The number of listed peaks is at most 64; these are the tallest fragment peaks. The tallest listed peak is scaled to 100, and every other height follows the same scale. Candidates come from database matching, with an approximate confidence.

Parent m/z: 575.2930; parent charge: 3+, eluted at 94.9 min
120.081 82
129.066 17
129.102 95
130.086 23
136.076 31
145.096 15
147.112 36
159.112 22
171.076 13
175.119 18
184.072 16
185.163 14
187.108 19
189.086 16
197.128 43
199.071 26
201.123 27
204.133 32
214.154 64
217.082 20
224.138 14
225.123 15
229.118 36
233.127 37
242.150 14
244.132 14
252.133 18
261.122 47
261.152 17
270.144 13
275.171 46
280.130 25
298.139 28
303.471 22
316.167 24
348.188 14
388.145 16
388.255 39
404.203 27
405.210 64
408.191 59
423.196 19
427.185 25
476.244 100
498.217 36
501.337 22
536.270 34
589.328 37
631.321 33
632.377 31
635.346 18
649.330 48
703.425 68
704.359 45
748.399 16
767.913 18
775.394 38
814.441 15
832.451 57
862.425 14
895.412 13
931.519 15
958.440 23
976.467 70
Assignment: QIPYFVGGSADLAGSNK [99%]
PTMs: none
Formula: C77H118N20O25
Calculated mass: 1722.8577 Da
Backbone bonds with an ion: 12 of 16
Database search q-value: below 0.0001
From protein: Transketolase (BATR1942_06975, A0ABM5LWU4)
Protein positions: 370-386
Measured neutral mass: 1722.857 Da
What each peak is:
120.081 82 F immonium
129.066 17 internal AG
129.102 95 y1-H2O
130.086 23 y1-NH3
136.076 31 Y immonium
145.096 15 ?
147.112 36 y1
159.112 22 ?
171.076 13 ?
175.119 18 ?
184.072 16 ?
185.163 14 ?
187.108 19 ?
189.086 16 ?
197.128 43 ?
199.071 26 ?
201.123 27 internal DL-CO
204.133 32 ?
214.154 64 a2
217.082 20 ?
224.138 14 b2-H2O
225.123 15 b2-NH3
229.118 36 internal DL
233.127 37 internal PY-CO
242.150 14 b2
244.132 14 y2-NH3
252.133 18 ?
261.122 47 internal PY
261.152 17 y2
270.144 13 ?
275.171 46 ?
280.130 25 ?
298.139 28 ?
303.471 22 ?
316.167 24 ?
348.188 14 y3
388.145 16 ?
388.255 39 ?
404.203 27 ?
405.210 64 y4
408.191 59 internal PYF
423.196 19 y9-NH3++
427.185 25 ?
476.244 100 y5
498.217 36 ?
501.337 22 ?
536.270 34 ?
589.328 37 y6
631.321 33 b5-H2O
632.377 31 ?
635.346 18 ?
649.330 48 b5
703.425 68 ?
704.359 45 y7
748.399 16 b6
767.913 18 ?
775.394 38 y8
814.441 15 ?
832.451 57 ?
862.425 14 y9
895.412 13 ?
931.519 15 ?
958.440 23 ?
976.467 70 y11

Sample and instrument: Sampled organism(s): Bacillus atrophaeus ATCC 9372. The sample: strain: ATCC 9372; material: spores; extract: SDS-PAGE single band, trypsin digest. The enzyme used for digestion was trypsin. Spectra from Q Exactive HF.